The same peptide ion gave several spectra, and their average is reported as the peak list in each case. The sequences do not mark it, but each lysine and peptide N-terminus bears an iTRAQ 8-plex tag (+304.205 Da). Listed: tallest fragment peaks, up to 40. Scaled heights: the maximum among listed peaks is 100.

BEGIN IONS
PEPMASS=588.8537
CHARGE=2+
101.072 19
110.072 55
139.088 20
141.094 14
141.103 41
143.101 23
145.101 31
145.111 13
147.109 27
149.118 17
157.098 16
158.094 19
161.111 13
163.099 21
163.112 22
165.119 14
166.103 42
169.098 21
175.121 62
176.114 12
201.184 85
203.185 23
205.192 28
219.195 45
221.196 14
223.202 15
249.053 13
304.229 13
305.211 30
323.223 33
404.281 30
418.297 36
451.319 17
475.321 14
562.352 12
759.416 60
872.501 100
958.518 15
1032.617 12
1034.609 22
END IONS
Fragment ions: y1 +R at 175.121 | y7 at 759.416 | b1 +L at 418.297 | b2 +G at 475.321 | b3 +S at 562.352 | y1-NH3 at 158.094 | imm. Q at 101.072 | intact tag at 305.211
First choice: LGSLQQAR (0.99)
Bonds covered: 4 of 7
Protein match: Beta-barrel assembly-enhancing protease (bepA, P66948)
Residues: 459-466
Protein's organism: Escherichia coli
Residues whose order the peaks leave open: L4-A7

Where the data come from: Material from Escherichia coli was analysed. MS/MS fragmentation: HCD.